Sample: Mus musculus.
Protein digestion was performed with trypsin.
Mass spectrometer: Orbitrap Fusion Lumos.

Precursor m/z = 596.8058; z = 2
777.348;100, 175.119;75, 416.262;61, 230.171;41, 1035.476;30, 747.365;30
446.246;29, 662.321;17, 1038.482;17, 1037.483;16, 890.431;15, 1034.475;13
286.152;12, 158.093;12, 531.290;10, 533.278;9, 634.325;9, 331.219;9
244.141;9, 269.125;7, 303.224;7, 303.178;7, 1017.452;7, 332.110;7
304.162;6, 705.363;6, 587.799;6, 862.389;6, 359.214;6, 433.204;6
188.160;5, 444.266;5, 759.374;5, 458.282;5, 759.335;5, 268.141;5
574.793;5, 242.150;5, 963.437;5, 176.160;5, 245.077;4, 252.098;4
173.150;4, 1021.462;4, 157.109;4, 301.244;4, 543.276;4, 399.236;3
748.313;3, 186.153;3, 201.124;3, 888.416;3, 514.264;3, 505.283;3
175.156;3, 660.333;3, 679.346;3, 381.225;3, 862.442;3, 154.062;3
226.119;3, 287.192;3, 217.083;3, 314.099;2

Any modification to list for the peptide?
Modified: yes (a TMT 6/10/11-plex tag on the N-terminus).

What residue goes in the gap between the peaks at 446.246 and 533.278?
The match is serine (S): gap 87.032, residue mass 87.032.

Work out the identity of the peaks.
175.119 -> y1+ +R | 303.178 -> y2+ +Q | 416.262 -> y3+ +L | 531.290 -> y4+ +D | 660.333 -> y5+ +E | 747.365 -> y6+ +S | 862.389 -> y7+ +D | 331.219 -> b1+ +(tmt)-T | 446.246 -> b2+ +D | 533.278 -> b3+ +S | 662.321 -> b4+ +E | 777.348 -> b5+ +D | 890.431 -> b6+ +L | 157.109 -> y1-H2O+ | 158.093 -> y1-NH3+ | 286.152 -> y2-NH3+ | 399.236 -> y3-NH3+ | 514.264 -> y4-NH3+ | 759.335 -> b5-H2O+ | 303.224 -> a1+ | 505.283 -> a3+ | 634.325 -> a4+ | 862.442 -> a6+ | 587.799 -> prec-H2O++ | 217.083 -> SE internal | 242.150 -> LQ internal | 245.077 -> ED internal | 314.099 -> DSE-H2O internal | 332.110 -> DSE internal | 230.171 -> intact tag

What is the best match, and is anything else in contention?
1) (tmt)-TDSEDLQR (0.99)

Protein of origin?
Prolyl endopeptidase-like (Prepl, Q8C167), residues 462 to 469.

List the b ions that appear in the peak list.
b1, b2, b3, b4, b5 and b6.

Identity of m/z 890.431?
The identity of the m/z 890.431 peak is b6+: the first 6 residues (TDSEDL), charge 1+.